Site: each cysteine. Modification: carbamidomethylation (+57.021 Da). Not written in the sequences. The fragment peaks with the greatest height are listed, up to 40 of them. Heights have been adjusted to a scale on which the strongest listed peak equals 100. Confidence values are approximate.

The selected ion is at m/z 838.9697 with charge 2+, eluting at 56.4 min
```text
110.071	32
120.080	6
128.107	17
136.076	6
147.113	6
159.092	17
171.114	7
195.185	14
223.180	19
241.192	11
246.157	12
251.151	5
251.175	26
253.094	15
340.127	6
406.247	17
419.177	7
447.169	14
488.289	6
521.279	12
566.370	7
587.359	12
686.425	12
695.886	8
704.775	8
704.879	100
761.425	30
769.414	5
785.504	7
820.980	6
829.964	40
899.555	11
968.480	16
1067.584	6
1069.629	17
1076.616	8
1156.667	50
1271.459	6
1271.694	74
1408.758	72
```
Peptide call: (ac)-LLHDSGLNVVVLEAR, 99%
PTMs: acetylation on the N-terminus
Molecular formula: C74H125N21O23
Calculated monoisotopic mass: 1675.9257 Da
Error: -0.5 ppm
Matched intensity: 78%
Cleavages seen: 9 of 14
Protein match: Amine oxidase [flavin-containing] B (MAOB, P27338)
Protein positions: 22-36
Organism: Homo sapiens
Marked peaks:
```text
110.071	32 imm(H)
120.080	6 unknown
128.107	17 a1
136.076	6 unknown
147.113	6 unknown
159.092	17 unknown
171.114	7 int. GL
195.185	14 unknown
223.180	19 unknown
241.192	11 a2
246.157	12 y2
251.151	5 int. LH
251.175	26 b2-H2O
253.094	15 int. HD
340.127	6 int. HDS
406.247	17 b3
419.177	7 unknown
447.169	14 unknown
488.289	6 y4
521.279	12 b4
566.370	7 unknown
587.359	12 y5
686.425	12 y6
695.886	8 y13-H2O²⁺
704.775	8 unknown
704.879	100 y13²⁺
761.425	30 y14²⁺
769.414	5 unknown
785.504	7 unknown
820.980	6 unknown
829.964	40 p-H2O²⁺
899.555	11 unknown
968.480	16 unknown
1067.584	6 unknown
1069.629	17 y10
1076.616	8 unknown
1156.667	50 y11
1271.459	6 unknown
1271.694	74 y12
1408.758	72 y13
```

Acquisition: This one is from Homo sapiens. Digest: trypsin. The data were collected using HCD fragmentation.